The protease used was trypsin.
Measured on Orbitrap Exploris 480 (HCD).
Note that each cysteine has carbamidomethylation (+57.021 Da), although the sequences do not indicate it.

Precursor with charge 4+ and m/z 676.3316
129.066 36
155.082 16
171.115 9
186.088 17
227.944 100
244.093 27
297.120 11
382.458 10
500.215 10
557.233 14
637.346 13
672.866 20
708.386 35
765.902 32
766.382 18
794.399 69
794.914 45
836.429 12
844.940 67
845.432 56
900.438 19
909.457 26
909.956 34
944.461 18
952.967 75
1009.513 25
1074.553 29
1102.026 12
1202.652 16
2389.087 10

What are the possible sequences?
GAAGDQGQLSETGDAAAKAQEENRSLK
Estimated confidence: 0.99

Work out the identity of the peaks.
952.967 (y18++); 794.399 (y15++); 844.940 (y16++); 129.066 (b2+); 708.386 (y13++); 909.956 (y17++ isotope); 765.902 (y14++); 1074.553 (y9+); 244.093 (internal DQ); 909.457 (y17++); 1009.513 (y19++); 672.866 (y12++); 900.438 (y17-H2O++); 944.461 (y18-NH3++); 186.088 (internal QG); 1202.652 (y10+); 557.233 (b7+); 637.346 (y11++); 836.429 (y16-NH3++); 500.215 (b6+)

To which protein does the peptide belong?
B-cell receptor-associated protein (Bcap31, A0AAX6SFM9, Heterocephalus glaber), residues 182 to 208.

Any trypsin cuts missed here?
The peptide has 2, after K18 and R24.

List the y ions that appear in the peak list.
y9, y10, y11, y12, y13, y14, y15, y16, y17, y18 and y19.